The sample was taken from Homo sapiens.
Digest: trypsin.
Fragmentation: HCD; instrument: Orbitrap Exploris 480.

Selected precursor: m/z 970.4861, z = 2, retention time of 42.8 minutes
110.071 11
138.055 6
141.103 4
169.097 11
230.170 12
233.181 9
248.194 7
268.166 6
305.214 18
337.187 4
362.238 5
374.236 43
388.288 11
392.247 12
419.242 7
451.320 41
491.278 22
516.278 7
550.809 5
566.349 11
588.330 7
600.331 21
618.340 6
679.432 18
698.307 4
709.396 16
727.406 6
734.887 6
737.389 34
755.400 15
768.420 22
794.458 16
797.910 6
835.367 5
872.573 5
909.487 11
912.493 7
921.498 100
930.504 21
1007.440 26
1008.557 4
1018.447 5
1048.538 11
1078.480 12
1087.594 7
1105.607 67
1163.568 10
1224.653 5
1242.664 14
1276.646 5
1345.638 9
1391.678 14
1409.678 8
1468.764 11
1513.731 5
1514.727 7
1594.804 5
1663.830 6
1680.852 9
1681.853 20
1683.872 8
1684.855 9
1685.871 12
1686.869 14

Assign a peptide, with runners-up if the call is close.
(+304.21)-S(+79.97)PEHPVDDIDK(+304.21)
Estimated confidence: 0.99
Other possibilities: none in contention

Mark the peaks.
451.320: y1; 566.349: y2; 679.432: y3; 794.458: y4; 909.487: y5; 1008.557: y6; 1105.607: y7; 1242.664: y8; 1468.764: y10; 734.887: y10++; 698.307: b3; 835.367: b4; 1087.594: y7-H2O; 1224.653: y8-H2O; 600.331: b3-H3PO4; 737.389: b4-H3PO4; 1048.538: b7-H3PO4; 1163.568: b8-H3PO4; 1276.646: b9-H3PO4; 1391.678: b10-H3PO4; 921.498: precursor-H3PO4++; 110.071: imm. H; 305.214: whole tag

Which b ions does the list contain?
b3 and b4.

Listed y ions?
y1, y2, y3, y4, y5, y6, y7, y8 and y10.

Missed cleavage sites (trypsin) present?
No missed sites.

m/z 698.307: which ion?
Identity of m/z 698.307: b3 - the first 3 residues (SPE), charge 1+.